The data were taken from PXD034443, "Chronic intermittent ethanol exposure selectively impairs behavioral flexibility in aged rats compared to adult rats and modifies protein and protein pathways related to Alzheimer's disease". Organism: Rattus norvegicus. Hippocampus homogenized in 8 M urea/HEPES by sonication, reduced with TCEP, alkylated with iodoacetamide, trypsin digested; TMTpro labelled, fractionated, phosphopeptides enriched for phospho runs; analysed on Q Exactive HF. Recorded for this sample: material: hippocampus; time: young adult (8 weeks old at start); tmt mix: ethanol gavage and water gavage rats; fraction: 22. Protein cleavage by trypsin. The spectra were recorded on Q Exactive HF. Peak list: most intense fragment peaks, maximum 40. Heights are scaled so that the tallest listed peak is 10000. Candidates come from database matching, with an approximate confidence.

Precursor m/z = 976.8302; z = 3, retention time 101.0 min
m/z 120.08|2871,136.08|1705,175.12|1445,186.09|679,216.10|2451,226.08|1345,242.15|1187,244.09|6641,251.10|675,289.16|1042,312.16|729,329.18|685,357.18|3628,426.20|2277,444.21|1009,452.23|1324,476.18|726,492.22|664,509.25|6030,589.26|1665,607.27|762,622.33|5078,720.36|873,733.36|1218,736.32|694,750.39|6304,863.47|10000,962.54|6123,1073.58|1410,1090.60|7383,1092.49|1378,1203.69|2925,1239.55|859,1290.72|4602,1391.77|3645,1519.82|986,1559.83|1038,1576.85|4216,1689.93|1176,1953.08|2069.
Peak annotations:
- 175.12: y1 +R
- 289.16: y2 +N
- 452.23: y3 +Y
- 509.25: y4 +G
- 622.33: y5 +L
- 750.39: y6 +Q
- 863.47: y7 +L
- 962.54: y8 +V
- 1090.60: y9 +Q
- 1203.69: y10 +L
- 1290.72: y11 +S
- 1391.77: y12 +T
- 1519.82: y13 +Q
- 1576.85: y14 +G
- 1689.93: y15 +L
- 244.09: b2 +NE
- 357.18: b3 +I
- 444.21: b4 +S
- 607.27: b5 +Y
- 720.36: b6 +I
- 1092.49: b10
- 1239.55: b11 +F
- 492.22: y4-NH3
- 733.36: y6-NH3
- 1073.58: y9-NH3
- 1559.83: y14-NH3
- 226.08: b2-H2O
- 426.20: b4-H2O
- 589.26: b5-H2O
- 216.10: a2
- 329.18: a3
- 186.09: int. GQ
- 242.15: int. LQ
- 251.10: int. SY
- 120.08: immonium F
- 136.08: immonium Y
Proposed sequence: NEISYIEDGAFLGQTSLQVLQLGYNR
P(correct): 0.99
Molecular formula: C130H202N34O43
Monoisotopic mass: 2927.4665 Da
Bond coverage: 21 of 25
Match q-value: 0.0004
Protein match: RCG59981 (Elfn2, A6HSL8)
Location: 89-114
Neutral mass: 2927.469 Da